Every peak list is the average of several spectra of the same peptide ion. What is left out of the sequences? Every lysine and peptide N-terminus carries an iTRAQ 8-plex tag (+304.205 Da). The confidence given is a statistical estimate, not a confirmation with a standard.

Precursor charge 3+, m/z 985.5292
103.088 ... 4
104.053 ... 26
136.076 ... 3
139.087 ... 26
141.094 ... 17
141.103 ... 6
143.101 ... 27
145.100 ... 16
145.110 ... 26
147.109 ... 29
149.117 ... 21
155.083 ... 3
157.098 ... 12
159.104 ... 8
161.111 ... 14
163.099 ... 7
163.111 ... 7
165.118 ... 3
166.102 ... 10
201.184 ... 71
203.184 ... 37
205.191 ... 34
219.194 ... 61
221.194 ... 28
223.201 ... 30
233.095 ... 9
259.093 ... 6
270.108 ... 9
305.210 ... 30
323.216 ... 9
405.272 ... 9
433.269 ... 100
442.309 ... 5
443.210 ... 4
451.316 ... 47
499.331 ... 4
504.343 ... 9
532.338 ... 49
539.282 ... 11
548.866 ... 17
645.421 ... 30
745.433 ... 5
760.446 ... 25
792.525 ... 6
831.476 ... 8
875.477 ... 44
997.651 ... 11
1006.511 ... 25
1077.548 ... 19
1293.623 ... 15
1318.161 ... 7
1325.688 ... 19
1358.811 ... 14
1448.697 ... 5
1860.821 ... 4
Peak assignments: y1 +K (451.316), y2++ +K (442.309), y3 +N (997.651), y3++ (499.331), y4++ +V (548.866), y6 +FD (1358.811), y7++ +M (745.433), y9++ +AT (831.476), b1 +Q (433.269), b2 +V (532.338), b3 +I (645.421), b4 +D (760.446), b5 +D (875.477), b6 +M (1006.511), b7 +A (1077.548), b9 +TD (1293.623), a1 (405.272), a2 (504.343), internal TM (233.095), internal VIDD (443.210), Imm-M (104.053), cleaved tag (305.210)
Best hit: QVIDDMATDATMFDVNKK (very strong)
Elemental formula: C107[13C]21H212N31[15N]3O40S2 | Calculated monoisotopic mass: 2953.5657 Da | Source protein: Uncharacterized lipoprotein YdcL (ydcL, P64451) | Position in protein: 205-222 | Species: Escherichia coli

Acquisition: Sampled organism(s): Escherichia coli. How were the ions fragmented? By HCD.